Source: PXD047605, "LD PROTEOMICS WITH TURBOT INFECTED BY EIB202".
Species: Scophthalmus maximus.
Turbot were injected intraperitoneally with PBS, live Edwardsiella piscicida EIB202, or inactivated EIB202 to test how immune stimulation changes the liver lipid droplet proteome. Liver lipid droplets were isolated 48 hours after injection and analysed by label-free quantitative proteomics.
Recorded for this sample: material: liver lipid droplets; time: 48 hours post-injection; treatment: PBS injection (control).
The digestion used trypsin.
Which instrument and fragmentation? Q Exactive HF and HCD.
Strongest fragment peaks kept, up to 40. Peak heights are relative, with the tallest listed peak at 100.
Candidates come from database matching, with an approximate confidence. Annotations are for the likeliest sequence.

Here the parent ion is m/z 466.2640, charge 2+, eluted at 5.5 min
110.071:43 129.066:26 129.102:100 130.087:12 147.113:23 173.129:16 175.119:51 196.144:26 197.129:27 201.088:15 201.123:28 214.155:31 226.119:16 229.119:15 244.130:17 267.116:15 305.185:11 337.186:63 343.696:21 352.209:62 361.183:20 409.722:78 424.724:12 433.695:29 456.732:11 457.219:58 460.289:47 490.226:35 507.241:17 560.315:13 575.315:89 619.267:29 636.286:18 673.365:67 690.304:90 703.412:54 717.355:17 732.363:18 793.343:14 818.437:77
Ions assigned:
175.119  y1
460.289  y4
575.315  y5
703.412  y6
352.209  y6^2
818.437  y7
409.722  y7^2
229.119  b2
343.696  y6-17^2
201.123  a2
Peptide matches:
- IDKDTAIR (0.65)
- IDKDTALR (0.30)
Leucine and isoleucine cannot be told apart here.